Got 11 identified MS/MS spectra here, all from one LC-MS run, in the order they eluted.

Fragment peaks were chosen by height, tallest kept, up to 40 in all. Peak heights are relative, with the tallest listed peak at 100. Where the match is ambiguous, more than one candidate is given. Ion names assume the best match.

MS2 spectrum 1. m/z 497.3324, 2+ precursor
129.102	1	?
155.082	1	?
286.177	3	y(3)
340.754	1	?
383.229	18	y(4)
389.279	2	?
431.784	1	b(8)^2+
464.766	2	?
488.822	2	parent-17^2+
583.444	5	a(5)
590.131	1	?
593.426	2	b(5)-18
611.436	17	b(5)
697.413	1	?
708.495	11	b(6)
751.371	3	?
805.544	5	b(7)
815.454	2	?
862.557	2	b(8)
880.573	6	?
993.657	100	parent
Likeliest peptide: KVRKVPPGL
Posterior probability: 99%
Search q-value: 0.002; Neutral mass: 992.650 Da; Order taken from the database: K1-V5

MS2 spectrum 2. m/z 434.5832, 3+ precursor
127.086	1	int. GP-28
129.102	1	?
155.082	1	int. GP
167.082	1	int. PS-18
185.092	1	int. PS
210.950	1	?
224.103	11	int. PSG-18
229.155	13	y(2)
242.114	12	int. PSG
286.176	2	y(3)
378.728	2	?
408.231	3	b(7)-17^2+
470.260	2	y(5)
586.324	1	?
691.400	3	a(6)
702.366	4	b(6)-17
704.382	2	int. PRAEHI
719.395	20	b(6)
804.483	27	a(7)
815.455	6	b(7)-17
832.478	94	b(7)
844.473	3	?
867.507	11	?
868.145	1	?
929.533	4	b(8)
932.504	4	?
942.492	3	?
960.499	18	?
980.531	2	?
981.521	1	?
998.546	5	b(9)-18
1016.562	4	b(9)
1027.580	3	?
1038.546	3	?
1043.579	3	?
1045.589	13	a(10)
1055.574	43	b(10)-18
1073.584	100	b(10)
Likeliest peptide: KPRAEHIPSGPL
Posterior probability: 90%
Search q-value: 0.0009; Protein: Protein PRRC2C (PRRC2C, Q9Y520); Protein positions: 1225-1236; Neutral mass: 1300.728 Da; Order taken from the database: K1-H6, P11-L12

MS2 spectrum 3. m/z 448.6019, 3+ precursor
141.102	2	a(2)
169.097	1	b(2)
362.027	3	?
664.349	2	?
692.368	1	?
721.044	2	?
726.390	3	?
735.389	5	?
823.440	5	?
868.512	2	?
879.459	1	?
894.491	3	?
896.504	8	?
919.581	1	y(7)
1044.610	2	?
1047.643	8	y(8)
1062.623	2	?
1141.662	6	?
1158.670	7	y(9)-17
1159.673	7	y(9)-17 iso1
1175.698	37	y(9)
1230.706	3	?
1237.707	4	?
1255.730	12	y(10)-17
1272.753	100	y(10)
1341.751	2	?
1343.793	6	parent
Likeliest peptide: APQQYRIRAKL
Posterior probability: 90%
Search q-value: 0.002; Protein: Protection of telomeres protein 1 (POT1, Q9NUX5); Protein positions: 356-366; Neutral mass: 1342.784 Da; Order taken from the database: Y5-L11

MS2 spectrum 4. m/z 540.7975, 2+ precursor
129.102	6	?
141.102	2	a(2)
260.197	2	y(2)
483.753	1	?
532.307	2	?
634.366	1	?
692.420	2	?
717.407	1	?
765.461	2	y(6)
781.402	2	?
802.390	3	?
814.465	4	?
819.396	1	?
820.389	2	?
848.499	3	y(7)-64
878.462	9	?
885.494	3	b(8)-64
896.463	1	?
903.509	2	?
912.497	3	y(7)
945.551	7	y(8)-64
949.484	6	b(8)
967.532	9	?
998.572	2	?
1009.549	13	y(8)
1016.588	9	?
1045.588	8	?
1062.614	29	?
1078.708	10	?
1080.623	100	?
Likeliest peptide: APM[+15.9949]VRYSKL
Posterior probability: 90%
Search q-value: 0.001; Protein: tRNA-dihydrouridine(20a/20b) synthase [NAD(P)+]-like (DUS4L, O95620); Protein positions: 32-40; Neutral mass: 1079.580 Da; Order taken from the database: V4-S7

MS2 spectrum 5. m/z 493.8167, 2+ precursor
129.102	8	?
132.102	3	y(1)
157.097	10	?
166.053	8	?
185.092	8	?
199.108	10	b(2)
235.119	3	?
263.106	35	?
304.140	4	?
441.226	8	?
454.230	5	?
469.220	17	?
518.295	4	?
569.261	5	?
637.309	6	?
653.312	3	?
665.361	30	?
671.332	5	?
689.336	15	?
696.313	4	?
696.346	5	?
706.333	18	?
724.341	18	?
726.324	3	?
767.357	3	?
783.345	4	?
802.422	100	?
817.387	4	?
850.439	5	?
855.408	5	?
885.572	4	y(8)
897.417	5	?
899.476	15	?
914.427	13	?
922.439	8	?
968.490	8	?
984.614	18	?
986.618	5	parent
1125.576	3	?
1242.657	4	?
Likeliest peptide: TPKISKTVL
Posterior probability: 90%
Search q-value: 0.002; Protein: E3 ubiquitin-protein ligase MSL2 (MSL2, Q9HCI7); Protein positions: 394-402; Neutral mass: 985.619 Da; Order taken from the database: K3-V8

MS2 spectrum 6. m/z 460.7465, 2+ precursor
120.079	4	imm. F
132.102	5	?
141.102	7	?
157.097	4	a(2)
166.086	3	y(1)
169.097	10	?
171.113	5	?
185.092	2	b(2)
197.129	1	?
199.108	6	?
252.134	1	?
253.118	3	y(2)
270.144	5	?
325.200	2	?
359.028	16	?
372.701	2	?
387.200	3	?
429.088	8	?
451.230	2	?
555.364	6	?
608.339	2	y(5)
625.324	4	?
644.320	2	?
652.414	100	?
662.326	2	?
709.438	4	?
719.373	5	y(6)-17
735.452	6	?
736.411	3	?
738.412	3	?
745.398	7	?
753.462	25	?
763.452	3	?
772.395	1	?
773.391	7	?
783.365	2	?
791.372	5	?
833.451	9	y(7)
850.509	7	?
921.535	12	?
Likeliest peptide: SPQNKISF
Posterior probability: 90%
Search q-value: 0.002; Protein: Signal peptide peptidase-like 3 (SPPL3, Q8TCT6); Protein positions: 126-133; Neutral mass: 919.478 Da; Order taken from the database: N4-I6
Looks chimeric with: APTPARPVL, charge 2, m/z 461.28; its peaks: y(1) 132.102, b(2) 169.097, b(3) 270.144, y(5) 555.364, y(6) 652.414, y(7) 753.462

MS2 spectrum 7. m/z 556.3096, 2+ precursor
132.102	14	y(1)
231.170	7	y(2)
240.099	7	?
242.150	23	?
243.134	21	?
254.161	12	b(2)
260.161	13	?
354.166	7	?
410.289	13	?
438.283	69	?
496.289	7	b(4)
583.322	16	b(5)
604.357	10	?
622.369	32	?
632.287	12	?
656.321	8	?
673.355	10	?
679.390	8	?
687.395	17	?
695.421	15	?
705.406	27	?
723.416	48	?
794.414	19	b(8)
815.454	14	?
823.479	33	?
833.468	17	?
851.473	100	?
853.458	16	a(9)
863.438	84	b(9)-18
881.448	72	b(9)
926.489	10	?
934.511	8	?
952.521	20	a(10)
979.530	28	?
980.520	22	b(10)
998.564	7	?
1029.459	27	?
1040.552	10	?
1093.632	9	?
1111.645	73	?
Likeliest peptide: RPIESPGGSVL
Posterior probability: 99%
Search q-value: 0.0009; Protein: E3 ubiquitin-protein ligase HUWE1 (HUWE1, Q7Z6Z7); Protein positions: 860-870; Neutral mass: 1110.605 Da; Order taken from the database: R1-P2, I3-E4, P6-G8
Looks chimeric with: RPALPSTQQL, charge 2, m/z 555.82; its peaks: y(2) 260.161, b(4) 438.283, b(6) 622.369, y(6) 673.355, b(7) 723.416, b(8) 851.473, b(9) 979.530

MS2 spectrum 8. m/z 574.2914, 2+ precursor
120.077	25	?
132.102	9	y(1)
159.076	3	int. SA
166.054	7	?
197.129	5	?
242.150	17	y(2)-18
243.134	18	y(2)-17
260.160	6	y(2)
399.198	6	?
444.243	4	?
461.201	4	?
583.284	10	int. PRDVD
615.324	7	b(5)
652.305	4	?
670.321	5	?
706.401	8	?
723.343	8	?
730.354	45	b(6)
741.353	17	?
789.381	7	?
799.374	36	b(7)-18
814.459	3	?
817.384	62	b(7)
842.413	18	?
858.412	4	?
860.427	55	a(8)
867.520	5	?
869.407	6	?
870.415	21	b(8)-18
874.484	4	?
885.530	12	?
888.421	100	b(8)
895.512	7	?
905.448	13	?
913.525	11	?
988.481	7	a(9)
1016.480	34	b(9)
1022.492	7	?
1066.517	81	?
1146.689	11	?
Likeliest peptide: FPRDVDSAQL
Posterior probability: 99%
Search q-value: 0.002; Protein: Speckle targeted PIP5K1A-regulated poly(A) polymerase (TUT1, Q9H6E5); Protein positions: 63-72; Neutral mass: 1146.568 Da; Order taken from the database: F1-V5

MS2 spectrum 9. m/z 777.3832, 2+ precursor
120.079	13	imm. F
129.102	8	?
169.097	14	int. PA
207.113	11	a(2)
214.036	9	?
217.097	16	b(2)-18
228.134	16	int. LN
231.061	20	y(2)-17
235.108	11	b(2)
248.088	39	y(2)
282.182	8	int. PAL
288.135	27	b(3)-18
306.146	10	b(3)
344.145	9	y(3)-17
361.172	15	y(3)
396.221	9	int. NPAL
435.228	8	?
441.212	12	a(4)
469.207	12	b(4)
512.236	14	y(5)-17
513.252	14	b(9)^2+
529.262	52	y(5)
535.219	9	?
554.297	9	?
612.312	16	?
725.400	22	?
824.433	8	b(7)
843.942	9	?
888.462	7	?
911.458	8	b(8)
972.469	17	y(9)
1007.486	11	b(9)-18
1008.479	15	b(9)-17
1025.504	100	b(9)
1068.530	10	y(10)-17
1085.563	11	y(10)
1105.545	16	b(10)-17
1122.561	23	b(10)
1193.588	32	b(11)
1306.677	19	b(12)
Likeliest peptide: FSAYIKNSNPALND
Posterior probability: 99%
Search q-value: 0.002; Protein: Chloride intracellular channel protein 1 (CLIC1, O00299); Protein positions: 114-127; Neutral mass: 1552.752 Da; Order taken from the database: F1-S2, K6-N7, N13-D14

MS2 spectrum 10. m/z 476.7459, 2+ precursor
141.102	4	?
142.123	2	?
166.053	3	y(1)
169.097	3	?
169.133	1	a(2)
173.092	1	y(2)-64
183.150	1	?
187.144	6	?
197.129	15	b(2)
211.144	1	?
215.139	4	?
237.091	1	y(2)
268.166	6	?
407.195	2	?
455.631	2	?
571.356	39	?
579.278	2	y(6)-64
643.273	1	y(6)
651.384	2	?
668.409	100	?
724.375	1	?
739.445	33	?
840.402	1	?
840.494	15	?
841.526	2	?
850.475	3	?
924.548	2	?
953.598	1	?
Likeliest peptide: VPIPPPDAM[+15.9949]
Posterior probability: 90%
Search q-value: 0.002; Protein: HLA class II histocompatibility antigen, DO alpha chain (HLA-DOA, P06340); Protein positions: 208-216; Neutral mass: 951.477 Da; Order taken from the database: V1-P2, P4-D7

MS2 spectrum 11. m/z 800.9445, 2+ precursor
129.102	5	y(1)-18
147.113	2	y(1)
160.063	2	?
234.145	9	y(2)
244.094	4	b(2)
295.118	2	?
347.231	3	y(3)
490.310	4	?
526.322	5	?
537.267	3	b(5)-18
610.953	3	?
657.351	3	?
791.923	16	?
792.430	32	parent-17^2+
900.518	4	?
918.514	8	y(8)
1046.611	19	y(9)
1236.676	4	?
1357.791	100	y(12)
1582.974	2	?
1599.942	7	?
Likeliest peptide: QDPTIKELESIISK
Posterior probability: 90%
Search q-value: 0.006; Protein: ADP-ribosyl cyclase/cyclic ADP-ribose hydrolase 1 (CD38, P28907); Protein positions: 255-268; Neutral mass: 1599.874 Da; Order taken from the database: Q1-D2, P3-I5, E7-I11

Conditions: The sample analysed here came from Homo sapiens. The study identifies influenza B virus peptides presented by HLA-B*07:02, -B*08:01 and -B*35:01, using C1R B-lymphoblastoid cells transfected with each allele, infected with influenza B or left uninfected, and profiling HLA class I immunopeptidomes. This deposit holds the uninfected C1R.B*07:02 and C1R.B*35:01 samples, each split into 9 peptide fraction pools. Sample conditions: strain: C1R.B*07:02; material: B-lymphoblastoid cells; genotype: transfected with HLA-B*07:02; treatment: uninfected; extract: HLA class I peptides immunopurified with W6/32 antibody; fraction: pool 4. There was no protease digestion in this experiment. Spectrometer: Q Exactive.